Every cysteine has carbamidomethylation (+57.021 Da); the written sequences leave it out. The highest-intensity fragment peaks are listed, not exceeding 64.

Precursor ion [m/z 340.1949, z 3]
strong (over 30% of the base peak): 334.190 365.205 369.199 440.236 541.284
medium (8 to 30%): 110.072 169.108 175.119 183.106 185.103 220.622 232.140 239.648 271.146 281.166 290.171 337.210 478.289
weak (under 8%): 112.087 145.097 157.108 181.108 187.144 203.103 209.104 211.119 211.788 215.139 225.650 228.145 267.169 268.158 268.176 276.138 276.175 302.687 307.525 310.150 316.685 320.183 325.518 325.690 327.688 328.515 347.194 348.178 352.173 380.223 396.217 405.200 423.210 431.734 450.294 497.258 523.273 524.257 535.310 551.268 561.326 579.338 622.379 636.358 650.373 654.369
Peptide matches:
1) RAHLTAHGR [99%]
PTMs: none
Formula: C42H71N19O11
Mass error: +4.7 ppm
Backbone bonds with an ion: 8 of 8
Measured neutral mass: 1017.563 Da
Matched peaks:
m/z 110.072: imm(H)
m/z 112.087: imm(R-NH3)
m/z 157.108: y1-H2O
m/z 175.119: y1
m/z 181.108: internal AH-CO
m/z 183.106: b3++
m/z 185.103: y3++
m/z 187.144: internal LT-CO
m/z 209.104: internal AH
m/z 211.119: b2-NH3
m/z 215.139: internal LT
m/z 220.622: y4++
m/z 228.145: b2
m/z 232.140: y2
m/z 239.648: b4++
m/z 271.146: y5++
m/z 281.166: b5-H2O++
m/z 290.171: b5++
m/z 310.150: internal TAH
m/z 316.685: b6-H2O++
m/z 325.690: b6++
m/z 327.688: y6++
m/z 334.190: parent-H2O+++
m/z 337.210: a3
m/z 347.194: b3-H2O
m/z 348.178: b3-NH3
m/z 352.173: y3-NH3
m/z 365.205: b3
m/z 369.199: y3
m/z 396.217: y7++
m/z 423.210: y4-NH3
m/z 431.734: y8++
m/z 440.236: y4
m/z 450.294: a4
m/z 478.289: b4
m/z 523.273: y5-H2O
m/z 524.257: y5-NH3
m/z 541.284: y5
m/z 561.326: b5-H2O
m/z 579.338: b5
m/z 622.379: a6
m/z 636.358: y6-H2O
m/z 650.373: b6
m/z 654.369: y6

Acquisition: Sample species: Homo sapiens. Conditions of this sample: strain: U2OS; material: cells; method: Q Exactive HF; fraction: F6. The sample was digested using trypsin. Fragmentation = HCD.